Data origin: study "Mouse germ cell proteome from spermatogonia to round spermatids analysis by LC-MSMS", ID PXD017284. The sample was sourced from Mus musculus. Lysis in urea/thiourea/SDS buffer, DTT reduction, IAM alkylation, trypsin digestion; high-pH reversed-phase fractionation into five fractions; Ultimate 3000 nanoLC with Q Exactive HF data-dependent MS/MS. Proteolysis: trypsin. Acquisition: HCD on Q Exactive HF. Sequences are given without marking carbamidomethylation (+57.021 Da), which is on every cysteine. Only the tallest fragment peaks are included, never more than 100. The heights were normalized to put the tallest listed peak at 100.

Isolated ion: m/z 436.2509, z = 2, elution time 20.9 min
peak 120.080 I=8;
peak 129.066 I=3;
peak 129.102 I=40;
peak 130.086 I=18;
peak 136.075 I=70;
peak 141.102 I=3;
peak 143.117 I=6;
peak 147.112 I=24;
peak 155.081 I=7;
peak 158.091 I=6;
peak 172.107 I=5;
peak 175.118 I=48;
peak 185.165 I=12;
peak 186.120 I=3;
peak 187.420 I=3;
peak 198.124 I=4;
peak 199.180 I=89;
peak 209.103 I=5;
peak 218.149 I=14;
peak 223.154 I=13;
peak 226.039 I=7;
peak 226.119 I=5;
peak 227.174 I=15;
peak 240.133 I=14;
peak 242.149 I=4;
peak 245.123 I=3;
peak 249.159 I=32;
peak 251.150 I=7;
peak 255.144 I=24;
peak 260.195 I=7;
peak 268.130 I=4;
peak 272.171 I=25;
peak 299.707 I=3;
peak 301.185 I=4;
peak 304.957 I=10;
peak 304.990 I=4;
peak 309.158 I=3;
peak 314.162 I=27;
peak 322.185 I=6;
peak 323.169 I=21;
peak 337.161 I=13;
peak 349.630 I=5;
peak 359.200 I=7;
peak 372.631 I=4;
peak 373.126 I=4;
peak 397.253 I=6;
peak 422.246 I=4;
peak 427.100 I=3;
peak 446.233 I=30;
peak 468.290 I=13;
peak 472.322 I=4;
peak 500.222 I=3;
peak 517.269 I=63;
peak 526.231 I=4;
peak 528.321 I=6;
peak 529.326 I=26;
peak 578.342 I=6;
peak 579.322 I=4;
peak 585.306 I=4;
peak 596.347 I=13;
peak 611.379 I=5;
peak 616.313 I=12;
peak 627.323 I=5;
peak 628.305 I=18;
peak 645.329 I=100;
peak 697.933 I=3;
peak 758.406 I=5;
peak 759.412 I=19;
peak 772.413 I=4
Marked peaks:
158.091  y1-NH3
175.118  y1
199.180  a2
227.174  b2
242.149  internal LQ
255.144  y2-NH3
272.171  y2
314.162  y6-H2O++
323.169  y6++
359.200  y3
446.233  y4
517.269  y5
627.323  y6-H2O
628.305  y6-NH3
645.329  y6
758.406  y7
Assignment: LLQASSPR
Chance of being right: 99%
Matched intensity: 49%
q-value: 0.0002
Organism: Mus musculus
Observed mass: 870.487 Da
Likely co-fragmented peptide: LYQAHLK, charge 2, m/z 436.75; its peaks: y1 147.112, y2 260.195, y3 397.253, y4 468.290, y5 596.347, y6 759.412